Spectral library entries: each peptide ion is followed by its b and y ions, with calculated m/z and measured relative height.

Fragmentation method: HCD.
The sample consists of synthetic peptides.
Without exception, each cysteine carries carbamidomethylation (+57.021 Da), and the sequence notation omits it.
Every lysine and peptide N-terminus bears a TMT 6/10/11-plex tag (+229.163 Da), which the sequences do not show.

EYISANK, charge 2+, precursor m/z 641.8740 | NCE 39
359.213 969 b1
376.276 649 y1
490.319 360 y2
522.276 989 b2
561.356 390 y3
635.360 549 b3
648.388 999 y4
722.392 360 b4
761.472 400 y5
793.429 200 b5
907.472 190 b6
924.535 390 y6

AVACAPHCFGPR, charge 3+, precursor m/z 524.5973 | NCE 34
175.119 340 y1
272.172 70 y2
301.207 100 b1
329.193 160 y3
387.179 460 y6(2+)
400.276 260 b2
435.706 799 y7(2+)
468.750 280 b7(2+)
471.224 60 y8(2+)
471.313 559 b3
476.262 400 y4
548.765 160 b8(2+)
551.240 30 y9(2+)
586.758 50 y10(2+)
622.299 100 b9(2+)
631.344 809 b4
636.292 999 y5
650.810 160 b10(2+)
702.381 809 b5
773.351 480 y6
799.433 20 b6
870.404 609 y7
941.441 100 y8
1101.472 30 y9
1172.509 30 y10

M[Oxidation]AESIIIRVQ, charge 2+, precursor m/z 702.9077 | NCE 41
147.076 355 y1
246.145 244 y2
377.206 111 b1
402.246 155 y3
515.330 133 y4
664.317 333 b4
741.498 222 y6
777.401 311 b5
828.530 843 y7
890.485 133 b6
957.573 444 y8
1028.610 999 y9

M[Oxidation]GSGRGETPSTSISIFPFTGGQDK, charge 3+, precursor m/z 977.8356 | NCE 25
376.276 125 y1
539.790 375 y8(2+)
613.324 250 y9(2+)
753.875 125 b13(2+)
797.391 250 b14(2+)
834.452 125 y6
853.933 500 b15(2+)
927.467 999 b16(2+)
1078.573 874 y8
1225.641 250 y9

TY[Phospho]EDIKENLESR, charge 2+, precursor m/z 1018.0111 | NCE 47
175.119 579 y1
262.151 999 y2
331.218 430 b1
391.194 100 y3
504.278 90 y4
574.248 70 b2
618.321 250 y5
703.290 110 b3
747.363 80 y6
818.317 490 b4
1104.621 30 y7
1217.705 100 y8

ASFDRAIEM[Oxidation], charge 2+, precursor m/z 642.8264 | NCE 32
166.053 170 y1
295.096 40 y2
301.207 130 b1
388.239 60 b2
403.722 250 b5(2+)
439.240 90 b6(2+)
495.782 190 b7(2+)
535.308 100 b3
560.303 999 b8(2+)
635.318 509 y5
650.335 529 b4
806.436 30 b5
877.473 30 b6
897.413 30 y7
984.445 90 y8
1119.600 60 b8

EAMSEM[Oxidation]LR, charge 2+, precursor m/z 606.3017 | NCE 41
175.119 888 y1
288.203 222 y2
359.213 444 b1
430.250 444 b2
561.290 527 b3
648.322 527 b4
777.365 999 b5
924.400 55 b6